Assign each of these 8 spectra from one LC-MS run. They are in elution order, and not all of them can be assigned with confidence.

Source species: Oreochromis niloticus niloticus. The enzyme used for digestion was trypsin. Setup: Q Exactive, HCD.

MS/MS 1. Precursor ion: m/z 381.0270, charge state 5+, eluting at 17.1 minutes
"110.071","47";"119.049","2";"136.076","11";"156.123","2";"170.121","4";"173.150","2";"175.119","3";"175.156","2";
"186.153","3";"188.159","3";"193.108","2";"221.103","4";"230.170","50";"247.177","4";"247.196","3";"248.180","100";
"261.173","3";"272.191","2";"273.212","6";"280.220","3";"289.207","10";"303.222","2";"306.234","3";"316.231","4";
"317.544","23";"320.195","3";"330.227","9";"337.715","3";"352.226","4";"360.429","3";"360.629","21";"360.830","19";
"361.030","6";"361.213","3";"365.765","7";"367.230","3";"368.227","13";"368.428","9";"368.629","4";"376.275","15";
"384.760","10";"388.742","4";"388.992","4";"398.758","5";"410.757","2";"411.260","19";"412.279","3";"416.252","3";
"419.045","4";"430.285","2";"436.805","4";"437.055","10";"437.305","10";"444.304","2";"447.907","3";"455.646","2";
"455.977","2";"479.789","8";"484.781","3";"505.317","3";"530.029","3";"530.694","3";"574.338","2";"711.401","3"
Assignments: none
Ranked matches: not identified

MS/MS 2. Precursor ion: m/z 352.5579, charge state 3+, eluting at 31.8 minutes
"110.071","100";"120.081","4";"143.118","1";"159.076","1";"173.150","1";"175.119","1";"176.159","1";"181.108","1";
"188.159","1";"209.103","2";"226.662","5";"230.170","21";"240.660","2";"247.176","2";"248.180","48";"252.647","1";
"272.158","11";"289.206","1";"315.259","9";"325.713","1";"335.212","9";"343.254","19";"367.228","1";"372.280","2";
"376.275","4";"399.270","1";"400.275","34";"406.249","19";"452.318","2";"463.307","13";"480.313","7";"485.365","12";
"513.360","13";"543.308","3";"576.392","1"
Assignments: none
Ranked matches: unknown

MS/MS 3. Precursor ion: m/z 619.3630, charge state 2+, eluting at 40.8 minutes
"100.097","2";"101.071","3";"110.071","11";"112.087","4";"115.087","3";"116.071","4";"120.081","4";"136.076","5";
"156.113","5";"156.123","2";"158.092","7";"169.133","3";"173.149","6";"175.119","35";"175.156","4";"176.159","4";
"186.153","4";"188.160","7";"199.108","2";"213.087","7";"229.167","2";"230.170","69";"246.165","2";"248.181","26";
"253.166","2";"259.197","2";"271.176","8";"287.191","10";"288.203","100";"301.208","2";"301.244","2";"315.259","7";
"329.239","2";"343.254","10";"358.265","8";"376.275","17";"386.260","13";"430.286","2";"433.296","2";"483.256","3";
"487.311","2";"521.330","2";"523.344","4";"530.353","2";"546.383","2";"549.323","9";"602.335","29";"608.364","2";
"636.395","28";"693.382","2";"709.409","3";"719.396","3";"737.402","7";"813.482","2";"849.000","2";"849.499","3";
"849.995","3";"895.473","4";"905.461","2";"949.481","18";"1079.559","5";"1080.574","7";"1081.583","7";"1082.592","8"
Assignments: none
Ranked matches: no peptide assigned

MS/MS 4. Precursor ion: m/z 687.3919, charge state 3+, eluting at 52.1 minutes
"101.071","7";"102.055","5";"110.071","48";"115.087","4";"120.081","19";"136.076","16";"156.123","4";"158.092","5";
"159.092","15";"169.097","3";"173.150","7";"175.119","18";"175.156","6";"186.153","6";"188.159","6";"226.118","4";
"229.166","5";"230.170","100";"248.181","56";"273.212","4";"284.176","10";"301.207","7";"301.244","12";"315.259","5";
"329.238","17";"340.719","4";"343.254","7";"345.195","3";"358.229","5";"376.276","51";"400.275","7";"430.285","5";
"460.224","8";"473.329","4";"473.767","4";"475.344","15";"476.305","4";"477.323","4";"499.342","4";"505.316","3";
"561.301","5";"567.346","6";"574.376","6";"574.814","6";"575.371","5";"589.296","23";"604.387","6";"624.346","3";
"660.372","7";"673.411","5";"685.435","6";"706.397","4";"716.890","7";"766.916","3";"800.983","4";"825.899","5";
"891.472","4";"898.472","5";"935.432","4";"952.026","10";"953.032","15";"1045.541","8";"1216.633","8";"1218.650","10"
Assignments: 175.119 [y1] | 685.435 [y6] | 800.983 [y12++] | 345.195 [b1] | 460.224 [b2] | 473.767 [b4++] | 574.814 [b6++] | 624.346 [b7++] | 716.890 [b9++] | 158.092 [y1-NH3] | 101.071 [Imm-Q] | 102.055 [Imm-E] | 230.170 [whole tag]
Ranked matches: {"(+229.16)-DDK(+229.16)ETTVQGVIQLR": "likely"}

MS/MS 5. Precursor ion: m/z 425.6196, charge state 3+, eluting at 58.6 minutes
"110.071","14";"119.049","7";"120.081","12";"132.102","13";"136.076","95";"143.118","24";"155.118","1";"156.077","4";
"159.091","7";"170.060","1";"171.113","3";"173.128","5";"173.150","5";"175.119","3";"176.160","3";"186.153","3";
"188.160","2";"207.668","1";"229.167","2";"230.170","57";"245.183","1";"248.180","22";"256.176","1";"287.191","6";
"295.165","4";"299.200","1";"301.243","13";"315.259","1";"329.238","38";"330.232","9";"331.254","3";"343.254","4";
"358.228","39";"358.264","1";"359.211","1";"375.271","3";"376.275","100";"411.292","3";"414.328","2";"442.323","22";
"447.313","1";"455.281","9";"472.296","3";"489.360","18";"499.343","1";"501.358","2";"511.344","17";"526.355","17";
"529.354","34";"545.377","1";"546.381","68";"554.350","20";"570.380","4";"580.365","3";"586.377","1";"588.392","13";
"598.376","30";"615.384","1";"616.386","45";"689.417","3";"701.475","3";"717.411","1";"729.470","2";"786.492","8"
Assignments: 376.275 [y1] | 489.360 [y2] | 245.183 [y2++] | 546.381 [y3] | 330.232 [y4++] | 329.238 [b1] | 442.323 [b2] | 529.354 [b3] | 616.386 [b4] | 729.470 [b5] | 786.492 [b6] | 358.264 [y1-H2O] | 511.344 [b3-H2O] | 598.376 [b4-H2O] | 301.243 [a1] | 414.328 [a2] | 501.358 [a3] | 588.392 [a4] | 701.475 [a5] | 143.118 [IG-CO internal] | 171.113 [IG internal] | 230.170 [whole tag]
Ranked matches: {"(+229.16)-VISSIGLK(+229.16)": "probable"}
Mods: a TMT 6/10/11-plex tag on the N-terminus and a TMT 6/10/11-plex tag on K8 | Share of listed intensity explained: 61% | Species: Oreochromis niloticus | Order not shown by the fragments: none

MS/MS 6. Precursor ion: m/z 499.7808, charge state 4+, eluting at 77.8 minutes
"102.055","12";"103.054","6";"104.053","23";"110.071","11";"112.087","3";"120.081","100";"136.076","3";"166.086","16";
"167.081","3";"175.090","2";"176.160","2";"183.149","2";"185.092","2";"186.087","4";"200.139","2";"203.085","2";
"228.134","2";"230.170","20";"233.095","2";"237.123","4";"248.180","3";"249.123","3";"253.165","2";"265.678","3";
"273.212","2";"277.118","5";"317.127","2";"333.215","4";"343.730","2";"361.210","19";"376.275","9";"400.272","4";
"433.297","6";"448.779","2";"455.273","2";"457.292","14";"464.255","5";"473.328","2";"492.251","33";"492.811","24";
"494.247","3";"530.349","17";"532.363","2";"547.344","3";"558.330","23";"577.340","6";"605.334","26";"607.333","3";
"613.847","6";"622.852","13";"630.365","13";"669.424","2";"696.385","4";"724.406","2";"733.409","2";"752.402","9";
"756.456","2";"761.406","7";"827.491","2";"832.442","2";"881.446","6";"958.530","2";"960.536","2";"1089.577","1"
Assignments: none
Ranked matches: no confident match

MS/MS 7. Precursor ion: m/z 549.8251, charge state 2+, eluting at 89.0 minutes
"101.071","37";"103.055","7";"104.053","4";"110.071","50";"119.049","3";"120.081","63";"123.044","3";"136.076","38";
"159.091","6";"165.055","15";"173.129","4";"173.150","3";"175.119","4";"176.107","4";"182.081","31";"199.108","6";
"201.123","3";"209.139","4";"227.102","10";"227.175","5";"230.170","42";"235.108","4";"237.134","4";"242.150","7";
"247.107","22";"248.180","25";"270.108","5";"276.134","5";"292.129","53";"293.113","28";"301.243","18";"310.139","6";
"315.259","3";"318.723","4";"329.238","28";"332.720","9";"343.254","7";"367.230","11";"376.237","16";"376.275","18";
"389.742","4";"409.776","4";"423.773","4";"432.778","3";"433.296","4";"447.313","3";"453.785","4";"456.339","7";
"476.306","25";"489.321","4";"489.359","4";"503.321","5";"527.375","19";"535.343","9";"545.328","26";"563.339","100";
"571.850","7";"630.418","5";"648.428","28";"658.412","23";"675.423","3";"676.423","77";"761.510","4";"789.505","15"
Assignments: 182.081 [y1] | 310.139 [y2] | 329.238 [b1] | 476.306 [b2] | 563.339 [b3] | 676.423 [b4] | 789.505 [b5] | 292.129 [y2-H2O] | 293.113 [y2-NH3] | 545.328 [b3-H2O] | 658.412 [b4-H2O] | 301.243 [a1] | 535.343 [a3] | 648.428 [a4] | 761.510 [a5] | 173.129 [SL-CO internal] | 201.123 [SL internal] | 227.175 [LI internal] | 235.108 [FS internal] | 242.150 [IQ internal] | 101.071 [Imm-Q] | 120.081 [Imm-F] | 136.076 [Imm-Y] | 230.170 [whole tag]
Ranked matches: {"(+229.16)-VFSLIQY": "probable", "(+229.16)-VFSLLQY": "unlikely"}
Leucine and isoleucine cannot be told apart here.
Mods: a TMT 6/10/11-plex tag on the N-terminus | Share of listed intensity explained: 67% | Order not shown by the fragments: none

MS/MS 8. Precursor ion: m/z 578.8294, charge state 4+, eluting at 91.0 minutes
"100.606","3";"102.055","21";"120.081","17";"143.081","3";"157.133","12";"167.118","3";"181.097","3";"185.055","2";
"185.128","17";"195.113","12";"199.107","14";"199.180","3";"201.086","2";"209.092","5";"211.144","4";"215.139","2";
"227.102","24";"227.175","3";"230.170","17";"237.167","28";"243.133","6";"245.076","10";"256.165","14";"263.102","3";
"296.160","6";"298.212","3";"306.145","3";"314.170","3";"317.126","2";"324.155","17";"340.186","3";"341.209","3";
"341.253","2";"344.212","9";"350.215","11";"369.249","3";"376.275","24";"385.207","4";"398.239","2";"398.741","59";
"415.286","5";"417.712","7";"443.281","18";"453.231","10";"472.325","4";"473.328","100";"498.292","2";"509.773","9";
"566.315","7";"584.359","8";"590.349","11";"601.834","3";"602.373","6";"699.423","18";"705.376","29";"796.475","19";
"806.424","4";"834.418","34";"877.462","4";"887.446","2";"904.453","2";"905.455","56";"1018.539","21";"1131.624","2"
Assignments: none
Ranked matches: unknown